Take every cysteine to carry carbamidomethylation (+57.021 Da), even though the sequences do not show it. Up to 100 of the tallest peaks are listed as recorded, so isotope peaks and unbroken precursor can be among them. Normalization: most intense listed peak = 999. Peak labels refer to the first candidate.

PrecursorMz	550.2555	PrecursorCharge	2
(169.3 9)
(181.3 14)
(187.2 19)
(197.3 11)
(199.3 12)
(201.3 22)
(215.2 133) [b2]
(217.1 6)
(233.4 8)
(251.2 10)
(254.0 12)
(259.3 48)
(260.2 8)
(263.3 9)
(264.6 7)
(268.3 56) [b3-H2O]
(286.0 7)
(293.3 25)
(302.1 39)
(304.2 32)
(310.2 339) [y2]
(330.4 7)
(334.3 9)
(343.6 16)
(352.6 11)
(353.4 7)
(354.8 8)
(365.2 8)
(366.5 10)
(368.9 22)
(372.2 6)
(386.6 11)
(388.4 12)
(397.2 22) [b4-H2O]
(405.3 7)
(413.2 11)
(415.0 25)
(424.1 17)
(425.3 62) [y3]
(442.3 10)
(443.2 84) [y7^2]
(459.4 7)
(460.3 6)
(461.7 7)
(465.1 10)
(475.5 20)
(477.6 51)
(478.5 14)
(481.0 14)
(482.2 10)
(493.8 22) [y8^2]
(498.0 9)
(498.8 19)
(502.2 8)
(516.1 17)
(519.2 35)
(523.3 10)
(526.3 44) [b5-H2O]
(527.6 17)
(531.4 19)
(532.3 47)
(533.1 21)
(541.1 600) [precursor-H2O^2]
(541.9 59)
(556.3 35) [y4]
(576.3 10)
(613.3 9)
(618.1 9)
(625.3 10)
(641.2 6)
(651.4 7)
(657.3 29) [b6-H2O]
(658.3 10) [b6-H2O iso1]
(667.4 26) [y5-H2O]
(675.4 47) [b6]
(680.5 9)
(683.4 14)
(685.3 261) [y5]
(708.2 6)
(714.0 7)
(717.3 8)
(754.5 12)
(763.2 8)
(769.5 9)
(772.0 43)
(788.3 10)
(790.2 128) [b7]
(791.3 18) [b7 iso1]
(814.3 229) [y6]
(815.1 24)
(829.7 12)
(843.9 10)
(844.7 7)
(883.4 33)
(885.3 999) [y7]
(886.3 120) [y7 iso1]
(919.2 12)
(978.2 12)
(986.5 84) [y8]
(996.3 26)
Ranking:
- LTAEEMDER[Label:13C(6)]: 0.99
Modifications: a heavy SILAC label on R9; Molecular formula: C37[13C]6H72N12O19S; Monoisotopic mass: 1098.4959 Da; Bond coverage: 7 of 8; Residues whose order the peaks leave open: E8-R9

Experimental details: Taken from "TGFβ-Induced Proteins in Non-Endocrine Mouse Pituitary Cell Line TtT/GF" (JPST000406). Organism: Mus musculus. Experimental condition: strain: TtT/GF; material: cultured cells; silac mix: vehicle (light) and SB431542 TGFβ receptor I inhibitor (heavy); fraction: fraction 2. Proteins were proteolysed with trypsin. Instrument = LTQ Orbitrap. The fragment scans are low resolution (about ±0.5 m/z).